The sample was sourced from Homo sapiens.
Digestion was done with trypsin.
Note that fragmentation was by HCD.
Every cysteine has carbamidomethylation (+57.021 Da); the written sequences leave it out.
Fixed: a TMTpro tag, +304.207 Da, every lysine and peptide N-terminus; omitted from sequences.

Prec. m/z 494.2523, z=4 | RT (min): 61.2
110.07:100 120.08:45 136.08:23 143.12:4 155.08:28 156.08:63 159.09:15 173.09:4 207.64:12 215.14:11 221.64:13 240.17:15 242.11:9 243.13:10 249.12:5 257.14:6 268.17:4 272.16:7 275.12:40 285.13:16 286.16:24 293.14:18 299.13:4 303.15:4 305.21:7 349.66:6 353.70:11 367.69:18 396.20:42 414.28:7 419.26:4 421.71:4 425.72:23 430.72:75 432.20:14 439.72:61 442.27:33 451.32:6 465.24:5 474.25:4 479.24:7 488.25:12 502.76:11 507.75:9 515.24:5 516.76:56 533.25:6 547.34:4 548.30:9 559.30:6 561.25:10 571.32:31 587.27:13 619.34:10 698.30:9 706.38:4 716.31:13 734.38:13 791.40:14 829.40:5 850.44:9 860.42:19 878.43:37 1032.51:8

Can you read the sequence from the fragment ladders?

At charge 4+, a precursor m/z of 494.2523 gives a neutral mass of 1972.980 Da.

From the C-terminus, the y series, with water plus one proton (19.018) as its origin:
y1 156.08: +137.06 = H
y2 293.14: +137.06 = H
y4 587.27: +294.13 = maybe F + F
y5 716.31: +129.04 = E
y6 829.40: +113.09 = L/I
The last y ion falls 1144.59 short of MH+, which corresponds to a stretch that the mass alone does not identify

b ions, from the N-terminus, starting at a proton (1.007):
b1 442.27: +441.26 = H with the terminal +304.21
b2 571.32: +129.05 = E
b3 734.38: +163.06 = Y
b4 791.40: +57.02 = G
b5 878.43: +87.03 = S
b7 1032.51: +154.08 = a gap (could be G + P, in either order)

The complement of y 829.40 lies 113.08 from b 1032.51: L/I

Sequence with mass gaps: HEYGS[154.08 Da]LLE[294.13 Da]HH. L stands for leucine or isoleucine, which have the same mass.

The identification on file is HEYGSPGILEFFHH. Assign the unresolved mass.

- PG: calculated 154.074, observed 154.08
- FF: calculated 294.137, observed 294.13
Its calculated mass is 1972.976 Da, and the precursor gives 1972.980.

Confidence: 0.99
Peak labels:
ion	m/z
imm. H	110.07
imm. F	120.08
imm. Y	136.08
int. PG	155.08
y1	156.08
int. LE-28	215.14
b1^2+	221.64
int. GSP	242.11
int. LE	243.13
int. FH-28	257.14
int. PGI	268.17
y2-18	275.12
int. FH	285.13
b2^2+	286.16
y2	293.14
int. GSPG	299.13
cleaved tag	305.21
y5-18^2+	349.66
b3^2+	367.69
b4^2+	396.20
a1	414.28
b5-18^2+	430.72
int. FFH	432.20
b5^2+	439.72
b1	442.27
b6-18^2+	479.24
b6^2+	488.25
b7-18^2+	507.75
b7^2+	516.76
int. EFFH	561.25
b2	571.32
y4	587.27
y5-18	698.30
a3	706.38
y5	716.31
b3	734.38
b4	791.40
y6	829.40
a5	850.44
b5-18	860.42
b5	878.43
b7	1032.51